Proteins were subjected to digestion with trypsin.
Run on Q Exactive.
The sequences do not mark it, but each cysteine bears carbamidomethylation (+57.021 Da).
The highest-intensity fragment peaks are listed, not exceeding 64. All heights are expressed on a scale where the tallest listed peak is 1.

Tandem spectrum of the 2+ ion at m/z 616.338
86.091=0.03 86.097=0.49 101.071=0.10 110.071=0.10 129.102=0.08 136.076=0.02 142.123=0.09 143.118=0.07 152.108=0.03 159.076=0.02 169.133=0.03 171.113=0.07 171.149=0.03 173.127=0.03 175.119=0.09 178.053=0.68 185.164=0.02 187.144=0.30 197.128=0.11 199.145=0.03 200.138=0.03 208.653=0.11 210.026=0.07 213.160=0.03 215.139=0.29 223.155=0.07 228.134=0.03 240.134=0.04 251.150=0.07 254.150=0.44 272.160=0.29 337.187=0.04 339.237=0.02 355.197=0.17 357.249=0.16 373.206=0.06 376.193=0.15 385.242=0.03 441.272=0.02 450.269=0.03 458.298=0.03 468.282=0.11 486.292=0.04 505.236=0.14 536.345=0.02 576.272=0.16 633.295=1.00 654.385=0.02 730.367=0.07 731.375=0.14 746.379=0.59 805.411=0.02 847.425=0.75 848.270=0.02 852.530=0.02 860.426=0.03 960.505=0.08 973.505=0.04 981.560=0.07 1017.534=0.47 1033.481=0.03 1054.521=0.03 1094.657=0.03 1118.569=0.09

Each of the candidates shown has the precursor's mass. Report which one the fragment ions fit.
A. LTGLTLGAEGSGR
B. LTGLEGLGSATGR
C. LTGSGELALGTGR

Pick A, LTGLTLGAEGSGR.

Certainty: 99%
Assigned peaks:
633.295  y_7
847.425  y_9
746.379  y_8
86.097  Imm-L/I
1017.534  y_11
254.150  b_3-H2O
187.144  a_2
215.139  b_2
272.160  b_3
576.272  y_6
357.249  a_4
376.193  y_4
505.236  y_5
197.128  b_2-H2O
468.282  b_5-H2O
1118.569  y_12
175.119  y_1
960.505  y_10
143.118  GL-CO internal
171.113  GL internal
373.206  TGLT internal
486.292  b_5
458.298  a_5
385.242  b_4
159.076  TG internal